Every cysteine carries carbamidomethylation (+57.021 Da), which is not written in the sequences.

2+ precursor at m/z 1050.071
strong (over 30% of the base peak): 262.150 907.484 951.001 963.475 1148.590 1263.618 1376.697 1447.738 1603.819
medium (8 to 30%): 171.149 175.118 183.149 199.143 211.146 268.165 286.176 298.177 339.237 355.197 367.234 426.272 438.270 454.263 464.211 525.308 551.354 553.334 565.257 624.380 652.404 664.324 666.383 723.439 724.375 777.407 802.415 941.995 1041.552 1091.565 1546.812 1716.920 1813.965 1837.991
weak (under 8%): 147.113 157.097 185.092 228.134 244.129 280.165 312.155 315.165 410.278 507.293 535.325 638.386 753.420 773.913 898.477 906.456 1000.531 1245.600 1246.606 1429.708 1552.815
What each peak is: int GV at 157.097; a_2 at 171.149; y_1 at 175.118; int PL-CO at 183.149; int SP at 185.092; b_2 at 199.143; int PL at 211.146; int GVA at 228.134; y_2 at 262.150; b_3-H2O at 268.165; int SPL-H2O at 280.165; b_3 at 286.176; int SPL at 298.177; int KGE at 315.165; int SPLG at 355.197; int PLGV at 367.234; int PLGVA at 438.270; y_4 at 464.211; b_6-H2O at 535.325; int PLGVAI at 551.354; b_6 at 553.334; y_5 at 565.257; b_7 at 652.404; y_6 at 664.324; b_8 at 723.439; y_14^2+ at 724.375; y_15^2+ at 773.913; y_7 at 777.407; y_16^2+ at 802.415; y_18-H2O^2+ at 898.477; y_8 at 906.456; y_18^2+ at 907.484; y_19-H2O^2+ at 941.995; y_19^2+ at 951.001; y_9 at 963.475; y_20^2+ at 1000.531; precursor-NH3^2+ at 1041.552; y_10 at 1091.565; y_11 at 1148.590; y_12-H2O at 1245.600; y_12-NH3 at 1246.606; y_12 at 1263.618; y_13 at 1376.697; y_14-H2O at 1429.708; y_14 at 1447.738; y_15 at 1546.812; y_16 at 1603.819; y_17 at 1716.920; y_18 at 1813.965; b_19 at 1837.991
Interpretation: VVSPLGVAIDGKGEIVTSDSR [0.99]
Calculated monoisotopic mass: 2098.1270 Da
Share of listed intensity explained: 90%

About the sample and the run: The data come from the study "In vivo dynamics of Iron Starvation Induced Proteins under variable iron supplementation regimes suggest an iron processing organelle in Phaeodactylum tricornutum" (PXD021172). organism=Phaeodactylum tricornutum. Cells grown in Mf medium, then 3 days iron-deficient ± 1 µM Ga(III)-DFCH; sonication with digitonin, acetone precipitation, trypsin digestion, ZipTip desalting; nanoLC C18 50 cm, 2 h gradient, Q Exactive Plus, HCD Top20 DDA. Sample conditions: material: cells. The sample was digested using trypsin. Run on Q Exactive Plus.